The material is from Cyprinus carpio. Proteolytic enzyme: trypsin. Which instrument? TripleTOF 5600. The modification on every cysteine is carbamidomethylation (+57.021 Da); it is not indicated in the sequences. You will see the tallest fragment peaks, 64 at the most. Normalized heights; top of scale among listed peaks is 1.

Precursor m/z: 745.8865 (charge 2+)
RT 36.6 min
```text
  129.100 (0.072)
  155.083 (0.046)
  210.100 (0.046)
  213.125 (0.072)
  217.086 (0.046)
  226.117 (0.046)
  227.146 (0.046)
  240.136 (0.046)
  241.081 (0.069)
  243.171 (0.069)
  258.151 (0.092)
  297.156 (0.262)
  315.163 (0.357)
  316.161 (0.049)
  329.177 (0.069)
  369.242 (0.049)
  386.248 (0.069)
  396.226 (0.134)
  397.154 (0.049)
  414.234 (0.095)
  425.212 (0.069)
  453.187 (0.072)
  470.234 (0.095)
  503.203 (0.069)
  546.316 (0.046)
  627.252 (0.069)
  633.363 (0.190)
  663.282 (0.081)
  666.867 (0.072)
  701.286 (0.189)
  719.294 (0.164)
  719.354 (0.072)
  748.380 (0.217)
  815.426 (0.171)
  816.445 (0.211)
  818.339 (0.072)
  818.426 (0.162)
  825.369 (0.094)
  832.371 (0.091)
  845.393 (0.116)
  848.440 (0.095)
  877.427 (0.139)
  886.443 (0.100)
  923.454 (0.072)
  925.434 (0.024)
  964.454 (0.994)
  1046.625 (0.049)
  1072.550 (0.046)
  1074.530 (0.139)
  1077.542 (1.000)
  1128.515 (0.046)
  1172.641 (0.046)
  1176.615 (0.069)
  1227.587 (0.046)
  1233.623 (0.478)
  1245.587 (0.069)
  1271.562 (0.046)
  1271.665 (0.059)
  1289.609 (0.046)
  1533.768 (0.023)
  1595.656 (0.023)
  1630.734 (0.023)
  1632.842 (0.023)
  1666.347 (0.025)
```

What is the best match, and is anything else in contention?
SAVGVLSEDSSNVVK (99%)

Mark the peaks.
y1-H2O (129.100) | b3-H2O (240.136) | b4-H2O (297.156) | b4 (315.163) | b5-H2O (396.226) | b5 (414.234) | y5 (546.316) | y6 (633.363) | y13^2+ (666.867) | y7 (748.380) | y8 (877.427) | y9 (964.454) | y10 (1077.542) | b12-H2O (1128.515) | y11 (1176.615) | b13-H2O (1227.587) | y12 (1233.623) | b13 (1245.587)

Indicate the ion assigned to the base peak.
Peak at m/z 1077.542, assigned y10: the last 10 residues (LSEDSSNVVK), charge 1+.

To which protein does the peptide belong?
Integrin beta (A0A5Q2UAE5), residues 357 to 371 (other genes whose proteins hold it: 12).

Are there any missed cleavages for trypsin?
The peptide contains none.

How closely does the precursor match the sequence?
Computed m/z 745.8885, giving -2.7 ppm error.